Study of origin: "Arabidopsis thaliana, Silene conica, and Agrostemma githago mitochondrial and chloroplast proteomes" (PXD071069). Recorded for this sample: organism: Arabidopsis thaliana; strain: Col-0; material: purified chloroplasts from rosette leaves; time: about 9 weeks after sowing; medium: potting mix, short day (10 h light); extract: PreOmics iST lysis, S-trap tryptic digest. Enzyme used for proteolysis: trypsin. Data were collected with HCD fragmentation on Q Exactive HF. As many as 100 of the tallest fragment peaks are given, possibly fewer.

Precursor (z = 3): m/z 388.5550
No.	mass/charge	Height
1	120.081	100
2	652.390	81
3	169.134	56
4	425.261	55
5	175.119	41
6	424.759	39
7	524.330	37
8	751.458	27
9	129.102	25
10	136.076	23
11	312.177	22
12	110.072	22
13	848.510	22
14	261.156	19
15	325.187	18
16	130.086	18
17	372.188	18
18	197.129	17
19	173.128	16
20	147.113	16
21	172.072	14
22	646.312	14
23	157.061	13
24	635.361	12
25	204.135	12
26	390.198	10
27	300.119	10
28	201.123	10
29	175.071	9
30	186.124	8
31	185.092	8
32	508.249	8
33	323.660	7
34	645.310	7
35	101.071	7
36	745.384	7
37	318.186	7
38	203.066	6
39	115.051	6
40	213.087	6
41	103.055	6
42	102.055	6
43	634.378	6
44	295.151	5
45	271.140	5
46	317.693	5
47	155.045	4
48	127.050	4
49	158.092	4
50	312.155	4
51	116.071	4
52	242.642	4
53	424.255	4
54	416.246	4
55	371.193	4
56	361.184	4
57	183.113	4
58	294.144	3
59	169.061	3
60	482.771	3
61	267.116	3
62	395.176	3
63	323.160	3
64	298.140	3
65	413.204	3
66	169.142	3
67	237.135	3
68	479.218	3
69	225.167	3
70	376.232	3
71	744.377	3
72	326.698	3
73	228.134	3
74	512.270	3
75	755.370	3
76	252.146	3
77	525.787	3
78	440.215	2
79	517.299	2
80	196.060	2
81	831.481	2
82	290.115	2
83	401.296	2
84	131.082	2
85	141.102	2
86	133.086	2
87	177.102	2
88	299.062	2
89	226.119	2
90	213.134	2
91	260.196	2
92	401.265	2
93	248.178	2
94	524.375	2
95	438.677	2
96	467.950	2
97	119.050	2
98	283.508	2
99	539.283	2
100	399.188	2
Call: ISDPVQVLHR
Est. probability: 0.99
Elemental formula: C51H86N16O15
Calculated monoisotopic mass: 1162.6459 Da
Mass error: -2.3 ppm
Explained intensity: 56%
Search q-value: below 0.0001
Residues whose order the peaks leave open: none
Fragment ions: 652.390 y_5 | 169.134 int PV-CO | 425.261 y_3 | 175.119 y_1 | 424.759 y_7²⁺ | 524.330 y_4 | 751.458 y_6 | 312.177 y_2 | 110.072 imm. H | 848.510 y_7 | 325.187 int PVQ | 197.129 int PV | 173.128 a_2 | 635.361 y_5-NH3 | 300.119 int SDP | 201.123 b_2 | 175.071 int SD-CO | 185.092 int DP-CO | 101.071 imm. Q | 318.186 y_5-NH3²⁺ | 203.066 int SD | 213.087 int DP | 295.151 y_2-NH3 | 158.092 y_1-NH3 | 312.155 int DPV | 424.255 int PVQV | 416.246 y_7-NH3²⁺ | 183.113 b_2-H2O | 298.140 b_3-H2O | 413.204 b_4 | 376.232 y_6²⁺ | 326.698 y_5²⁺ | 228.134 int VQ | 512.270 b_5 | 525.787 y_9²⁺ | 440.215 int DPVQ | 831.481 y_7-NH3 | 213.134 y_3²⁺ | 283.508 y_7³⁺ | 399.188 int SDPV
Likely co-fragmented peptide: FGNVVHFGER (3+), giving 361.184 y_3 | 508.249 y_4 | 645.310 y_5 | 744.377 y_6